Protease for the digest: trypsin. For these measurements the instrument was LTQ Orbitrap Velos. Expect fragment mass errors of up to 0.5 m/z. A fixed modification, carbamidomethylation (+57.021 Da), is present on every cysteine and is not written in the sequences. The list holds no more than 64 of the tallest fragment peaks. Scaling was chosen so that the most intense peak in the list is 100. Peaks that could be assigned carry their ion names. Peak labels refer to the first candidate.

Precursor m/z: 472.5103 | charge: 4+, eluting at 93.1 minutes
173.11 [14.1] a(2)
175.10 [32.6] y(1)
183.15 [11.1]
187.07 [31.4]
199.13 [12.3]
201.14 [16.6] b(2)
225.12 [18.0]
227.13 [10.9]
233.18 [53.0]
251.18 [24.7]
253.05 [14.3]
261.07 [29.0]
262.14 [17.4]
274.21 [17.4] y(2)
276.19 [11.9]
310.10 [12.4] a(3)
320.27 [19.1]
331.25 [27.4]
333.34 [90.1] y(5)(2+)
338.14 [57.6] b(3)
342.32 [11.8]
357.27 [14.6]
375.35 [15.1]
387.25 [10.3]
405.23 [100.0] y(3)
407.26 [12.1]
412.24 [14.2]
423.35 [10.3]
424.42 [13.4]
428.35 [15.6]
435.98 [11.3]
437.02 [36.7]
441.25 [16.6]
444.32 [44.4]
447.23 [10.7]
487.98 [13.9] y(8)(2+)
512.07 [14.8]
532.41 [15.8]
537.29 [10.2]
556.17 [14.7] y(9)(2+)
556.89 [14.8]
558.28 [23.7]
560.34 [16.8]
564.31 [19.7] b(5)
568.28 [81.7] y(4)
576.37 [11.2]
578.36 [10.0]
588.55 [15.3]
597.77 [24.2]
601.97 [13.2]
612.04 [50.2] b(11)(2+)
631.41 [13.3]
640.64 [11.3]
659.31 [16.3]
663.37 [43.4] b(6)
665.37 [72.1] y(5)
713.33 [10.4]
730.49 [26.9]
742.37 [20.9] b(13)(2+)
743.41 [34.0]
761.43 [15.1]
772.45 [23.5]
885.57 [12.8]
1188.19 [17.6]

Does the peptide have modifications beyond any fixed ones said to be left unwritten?
No, none to report.

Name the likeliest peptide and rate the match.
LSHIIVLHDGHPYMVR
ID confidence: 99%
Runners-up: n/a

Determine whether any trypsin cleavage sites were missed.
No missed sites.

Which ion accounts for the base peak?
The ion at m/z 405.23 is y(3), corresponding to the last 3 residues (MVR), charge 1+.

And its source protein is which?
Carnitine O-acetyltransferase, mitochondrial (CGC21_28205, A0A3Q8IRB8), residues 183 to 198 (shared; other genes: 1).

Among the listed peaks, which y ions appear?
y1, y2, y3, y4, y5, y8 and y9.